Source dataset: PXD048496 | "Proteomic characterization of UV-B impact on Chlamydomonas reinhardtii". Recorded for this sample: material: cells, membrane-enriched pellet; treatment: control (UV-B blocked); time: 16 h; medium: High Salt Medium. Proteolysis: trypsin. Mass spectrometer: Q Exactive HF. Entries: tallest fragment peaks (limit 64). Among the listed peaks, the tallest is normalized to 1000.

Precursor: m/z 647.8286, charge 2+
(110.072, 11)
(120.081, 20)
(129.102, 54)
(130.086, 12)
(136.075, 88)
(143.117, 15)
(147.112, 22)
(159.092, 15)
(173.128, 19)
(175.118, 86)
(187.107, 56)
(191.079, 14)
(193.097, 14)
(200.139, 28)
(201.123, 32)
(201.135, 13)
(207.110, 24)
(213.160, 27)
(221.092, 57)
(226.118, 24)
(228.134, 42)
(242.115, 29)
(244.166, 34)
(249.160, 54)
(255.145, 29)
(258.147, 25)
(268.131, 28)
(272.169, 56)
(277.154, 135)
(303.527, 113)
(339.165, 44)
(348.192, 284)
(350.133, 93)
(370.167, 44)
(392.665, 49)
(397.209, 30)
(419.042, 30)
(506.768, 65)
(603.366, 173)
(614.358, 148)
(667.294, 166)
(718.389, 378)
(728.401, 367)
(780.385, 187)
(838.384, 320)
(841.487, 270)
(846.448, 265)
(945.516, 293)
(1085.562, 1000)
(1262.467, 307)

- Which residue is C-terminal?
  Arginine, i.e. R.

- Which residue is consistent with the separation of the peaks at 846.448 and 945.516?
  The distance between the peaks is 99.068, which fits the residue mass of valine (V), 99.068.

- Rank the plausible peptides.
  1) YGEVQDVVVMR (confidence 99%)

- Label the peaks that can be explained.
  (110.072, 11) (?)
(120.081, 20) (?)
(129.102, 54) (?)
(130.086, 12) (?)
(136.075, 88) (immonium Y)
(143.117, 15) (?)
(147.112, 22) (?)
(159.092, 15) (?)
(173.128, 19) (?)
(175.118, 86) (y1)
(187.107, 56) (?)
(191.079, 14) (?)
(193.097, 14) (a2)
(200.139, 28) (?)
(201.123, 32) (?)
(201.135, 13) (?)
(207.110, 24) (?)
(213.160, 27) (?)
(221.092, 57) (b2)
(226.118, 24) (?)
(228.134, 42) (?)
(242.115, 29) (?)
(244.166, 34) (?)
(249.160, 54) (?)
(255.145, 29) (?)
(258.147, 25) (?)
(268.131, 28) (?)
(272.169, 56) (?)
(277.154, 135) (?)
(303.527, 113) (?)
(339.165, 44) (?)
(348.192, 284) (?)
(350.133, 93) (b3)
(370.167, 44) (?)
(392.665, 49) (?)
(397.209, 30) (?)
(419.042, 30) (?)
(506.768, 65) (?)
(603.366, 173) (y5)
(614.358, 148) (?)
(667.294, 166) (?)
(718.389, 378) (y6)
(728.401, 367) (?)
(780.385, 187) (?)
(838.384, 320) (?)
(841.487, 270) (?)
(846.448, 265) (y7)
(945.516, 293) (y8)
(1085.562, 1000) (?)
(1262.467, 307) (?)

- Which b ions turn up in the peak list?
  b2 and b3.

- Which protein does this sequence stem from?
  RRM domain-containing protein (CHLRE_12g560300v5, A0A2K3D5I3), residues 38 to 48.

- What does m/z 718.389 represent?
  m/z: 718.389 | Ion: y6 | Description: the last 6 residues (DVVVMR), charge 1+